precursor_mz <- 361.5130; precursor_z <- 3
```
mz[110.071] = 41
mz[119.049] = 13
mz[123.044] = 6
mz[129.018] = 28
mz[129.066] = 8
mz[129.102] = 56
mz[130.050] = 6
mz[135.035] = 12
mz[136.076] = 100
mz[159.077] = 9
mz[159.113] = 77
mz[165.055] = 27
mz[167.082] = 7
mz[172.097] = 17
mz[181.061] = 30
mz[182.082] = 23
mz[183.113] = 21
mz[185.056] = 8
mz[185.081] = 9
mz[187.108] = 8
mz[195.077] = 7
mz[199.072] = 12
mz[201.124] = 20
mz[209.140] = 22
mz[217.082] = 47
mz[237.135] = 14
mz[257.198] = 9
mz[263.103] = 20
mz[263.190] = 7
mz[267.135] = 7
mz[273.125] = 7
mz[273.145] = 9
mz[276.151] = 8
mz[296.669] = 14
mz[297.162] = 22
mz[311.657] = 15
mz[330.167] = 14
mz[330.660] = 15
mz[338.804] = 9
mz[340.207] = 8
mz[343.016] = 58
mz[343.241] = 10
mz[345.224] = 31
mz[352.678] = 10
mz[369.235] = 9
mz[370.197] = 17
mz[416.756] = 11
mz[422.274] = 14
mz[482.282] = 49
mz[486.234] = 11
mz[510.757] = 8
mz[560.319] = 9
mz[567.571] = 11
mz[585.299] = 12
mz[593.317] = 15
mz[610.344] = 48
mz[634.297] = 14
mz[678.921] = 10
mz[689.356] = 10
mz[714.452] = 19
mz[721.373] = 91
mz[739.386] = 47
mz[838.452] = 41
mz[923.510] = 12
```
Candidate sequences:
1. DEVEQHRAV (prob. 0.99)
Modifications: none; Theoretical neutral mass: 1081.5152 Da; Mass error: +1.8 ppm; Explained intensity: 33%; Backbone bonds with an ion: 5 of 8; Protein match: Cytospin-A (SPECC1L, Q69YQ0); Species: Homo sapiens; Neutral mass: 1081.517 Da; Residues the ladder does not order: D1-E2, R7-V9
Peak labels:
110.071,imm. H
217.082,a(2)
297.162,y(5)-NH3^2+
345.224,y(3)
370.197,y(6)^2+
482.282,y(4)
593.317,y(5)-NH3
610.344,y(5)
721.373,y(6)-H2O
739.386,y(6)
838.452,y(7)

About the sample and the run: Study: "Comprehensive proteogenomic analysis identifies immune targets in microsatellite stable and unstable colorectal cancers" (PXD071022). In terms of species, the sample is from Homo sapiens. Sample details: material: primary tumor tissue (large intestine); clinical group: colorectal adenocarcinoma; extract: HLA class I peptides (W6/32 immunoprecipitation). Enzyme: none (no digestion step). MS/MS acquired on Orbitrap Ascend.